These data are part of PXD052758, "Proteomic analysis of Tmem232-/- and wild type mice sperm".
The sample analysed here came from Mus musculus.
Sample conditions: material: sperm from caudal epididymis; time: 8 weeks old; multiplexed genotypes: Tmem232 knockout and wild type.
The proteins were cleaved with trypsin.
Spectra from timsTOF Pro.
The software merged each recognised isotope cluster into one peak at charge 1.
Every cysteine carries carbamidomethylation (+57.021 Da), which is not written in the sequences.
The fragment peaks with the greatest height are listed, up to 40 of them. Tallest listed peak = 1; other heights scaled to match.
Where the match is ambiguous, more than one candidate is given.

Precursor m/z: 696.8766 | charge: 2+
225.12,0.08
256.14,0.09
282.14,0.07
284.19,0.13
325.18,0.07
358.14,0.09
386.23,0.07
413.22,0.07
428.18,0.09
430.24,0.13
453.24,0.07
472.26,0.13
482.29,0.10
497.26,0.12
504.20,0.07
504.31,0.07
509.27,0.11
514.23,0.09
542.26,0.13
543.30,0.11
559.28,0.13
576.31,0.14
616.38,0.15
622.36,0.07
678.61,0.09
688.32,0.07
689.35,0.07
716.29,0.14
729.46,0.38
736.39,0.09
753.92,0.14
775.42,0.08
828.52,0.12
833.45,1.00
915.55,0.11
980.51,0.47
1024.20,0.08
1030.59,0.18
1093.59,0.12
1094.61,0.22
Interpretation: EAVLFPNISFQK
Reliability: secure, 99%
Formula: C66H101N15O18; Share of listed intensity explained: 38%; Bond coverage: 6 of 11; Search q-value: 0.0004; Protein match: Mucin-2 (Muc5b, E9Q5I3); Cleavage: one end was not made by the enzyme; Order not shown by the fragments: E1-V3, S9-K12
Ion assignments:
833.45	y7
980.51	y8
284.19	int. AVL
472.26	int. LFPN
1093.59	y9
509.27	y4
736.39	y6
282.14	b3-H2O
622.36	y5